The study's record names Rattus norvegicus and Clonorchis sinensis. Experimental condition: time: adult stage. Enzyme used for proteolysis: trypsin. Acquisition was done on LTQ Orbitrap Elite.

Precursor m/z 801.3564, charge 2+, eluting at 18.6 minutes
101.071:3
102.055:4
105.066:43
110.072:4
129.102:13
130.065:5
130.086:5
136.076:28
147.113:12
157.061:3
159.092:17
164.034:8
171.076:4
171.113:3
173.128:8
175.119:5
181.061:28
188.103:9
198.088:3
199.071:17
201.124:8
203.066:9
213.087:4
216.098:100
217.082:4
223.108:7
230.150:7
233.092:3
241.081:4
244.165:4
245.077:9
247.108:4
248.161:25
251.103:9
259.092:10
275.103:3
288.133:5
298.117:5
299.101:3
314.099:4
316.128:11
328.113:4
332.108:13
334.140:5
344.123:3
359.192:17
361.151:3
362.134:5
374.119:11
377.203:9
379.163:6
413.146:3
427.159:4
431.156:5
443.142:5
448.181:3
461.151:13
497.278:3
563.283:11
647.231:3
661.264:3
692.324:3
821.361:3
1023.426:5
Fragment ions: [(147.113, "y1 +K"), (248.161, "y2 +T"), (377.203, "y3 +E"), (563.283, "y4 +W"), (692.324, "y5 +E"), (821.361, "y6 +E"), (1023.426, "y8 +SD"), (216.098, "b2 +SQ"), (379.163, "b3 +Y"), (129.102, "y1-H2O"), (130.086, "y1-NH3"), (230.150, "y2-H2O"), (359.192, "y3-H2O"), (198.088, "b2-H2O"), (199.071, "b2-NH3"), (361.151, "b3-H2O"), (362.134, "b3-NH3"), (448.181, "b4-H2O"), (188.103, "a2"), (173.128, "int(SL-CO)"), (201.124, "int(SL)"), (203.066, "int(SD)"), (217.082, "int(DE-CO)"), (223.108, "int(YS-CO)"), (233.092, "int(YS-H2O)"), (241.081, "int(EE-H2O)"), (245.077, "int(DE)"), (251.103, "int(YS)"), (259.092, "int(EE)"), (288.133, "int(EW-CO)"), (298.117, "int(EW-H2O)"), (314.099, "int(SDE-H2O)"), (316.128, "int(EW)"), (332.108, "int(SDE)"), (374.119, "int(DEE)"), (461.151, "int(SDEE)"), (101.071, "immonium Q"), (102.055, "immonium E"), (136.076, "immonium Y"), (159.092, "immonium W")]
Peptide: SQYSLSDEEWETK
Probability: 99%
Mods: none; Theoretical neutral mass: 1600.6893 Da; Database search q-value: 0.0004; Protein: Radixin (CSKR_104566, A0A3R7FK89); Observed mass: 1600.698 Da; Order taken from the database: S1-Q2, S4-L5, S6-D7